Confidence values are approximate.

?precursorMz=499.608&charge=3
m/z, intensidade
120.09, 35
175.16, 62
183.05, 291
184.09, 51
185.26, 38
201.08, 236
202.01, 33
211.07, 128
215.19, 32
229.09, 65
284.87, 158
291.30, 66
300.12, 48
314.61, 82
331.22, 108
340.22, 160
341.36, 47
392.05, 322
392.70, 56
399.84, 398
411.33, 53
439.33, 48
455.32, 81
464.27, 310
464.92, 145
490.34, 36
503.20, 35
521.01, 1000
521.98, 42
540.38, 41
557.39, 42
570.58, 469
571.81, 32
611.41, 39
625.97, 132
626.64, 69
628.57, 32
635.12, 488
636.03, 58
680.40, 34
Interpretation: EVEVLEGIAPERR - 99%
Modifications: none; Molecular formula: C64H109N19O22; Calculated mass: 1495.7995 Da; Bond coverage: 9 of 12; Neutral mass: 1495.802 Da
What each peak is: {"y1": 175.16, "y2": 331.22, "y4": 557.39, "y5": 628.57, "y5(2+)": 314.61, "y7(2+)": 399.84, "y8(2+)": 464.27, "y9(2+)": 521.01, "y10(2+)": 570.58, "y11(2+)": 635.12, "b2": 229.09, "y4-17": 540.38, "y5-17": 611.41, "y8-18(2+)": 455.32, "y11-18(2+)": 625.97, "b2-18": 211.07, "b3-18": 340.22, "b4-18": 439.33, "a2": 201.08}

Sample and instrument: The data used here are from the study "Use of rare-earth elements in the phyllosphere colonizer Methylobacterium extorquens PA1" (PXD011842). Species of origin: Methylorubrum extorquens PA1. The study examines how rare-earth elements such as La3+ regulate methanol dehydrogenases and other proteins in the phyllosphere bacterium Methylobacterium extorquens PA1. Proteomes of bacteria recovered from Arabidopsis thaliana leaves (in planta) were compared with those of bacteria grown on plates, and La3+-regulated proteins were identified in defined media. Conditions of this sample: strain: PA1; material: bacterial cells. The digest was prepared with trypsin. Note that the data were acquired on Orbitrap Fusion with HCD fragmentation. Fragment m/z values are accurate only to about 0.5.